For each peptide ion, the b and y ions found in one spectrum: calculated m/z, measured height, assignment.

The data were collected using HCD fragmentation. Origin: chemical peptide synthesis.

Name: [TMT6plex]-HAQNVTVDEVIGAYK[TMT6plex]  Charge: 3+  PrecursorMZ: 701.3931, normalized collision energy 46
184.118 20 b1(2+)
270.173 50 y2(2+)
283.666 350 b3(2+)
340.688 999 b4(2+)
367.229 400 b1
376.276 519 y1
390.222 240 b5(2+)
438.266 360 b2
440.746 100 b6(2+)
490.280 10 b7(2+)
539.339 320 y2
547.793 50 b8(2+)
566.325 370 b3
610.376 150 y3
667.398 470 y4
680.368 569 b4
779.436 210 b5
780.482 180 y5
879.550 20 y6
880.484 100 b6
979.552 30 b7
1094.579 100 b8
1223.622 30 b9

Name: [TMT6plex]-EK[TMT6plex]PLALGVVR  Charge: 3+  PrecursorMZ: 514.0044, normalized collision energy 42
175.119 999 y1
274.187 60 y2
358.739 310 b2(2+)
359.213 280 b1
373.256 30 y3
407.265 80 b3(2+)
412.771 10 y8(2+)
430.277 110 y4
463.807 330 b4(2+)
499.326 629 b5(2+)
543.361 100 y5
555.868 260 b6(2+)
584.379 759 b7(2+)
591.400 140 y9(2+)
614.398 120 y6
633.913 90 b8(2+)
683.447 40 b9(2+)
716.471 20 b2
727.482 50 y7
824.535 270 y8
926.608 10 b4
997.645 20 b5
1110.729 20 b6
1167.750 20 b7

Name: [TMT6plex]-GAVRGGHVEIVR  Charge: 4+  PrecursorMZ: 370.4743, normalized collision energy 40
175.119 999 y1
274.187 318 y2
287.192 151 b1
288.838 30 b7(3+)
307.203 166 b4(2+)
335.714 106 b5(2+)
358.229 363 b2
364.224 500 b6(2+)
376.724 30 y6(2+)
387.271 484 y3
432.754 636 b7(2+)
457.297 166 b3
482.288 45 b8(2+)
516.314 605 y4
546.809 15 b9(2+)
615.382 106 y5
727.441 197 b6

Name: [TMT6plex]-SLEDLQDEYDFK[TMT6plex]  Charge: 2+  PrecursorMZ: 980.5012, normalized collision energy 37
317.202 430 b1
376.276 360 y1
430.286 220 b2
523.344 979 y2
559.329 280 b3
638.371 170 y3
674.356 999 b4
787.440 170 b5
801.434 140 y4
915.498 120 b6
930.477 180 y5
1030.525 260 b7
1045.504 100 y6
1159.568 100 b8
1173.562 50 y7
1286.647 100 y8
1322.631 30 b9
1401.674 40 y9
1437.658 140 b10
1530.716 20 y10
1584.727 20 b11
1643.800 10 y11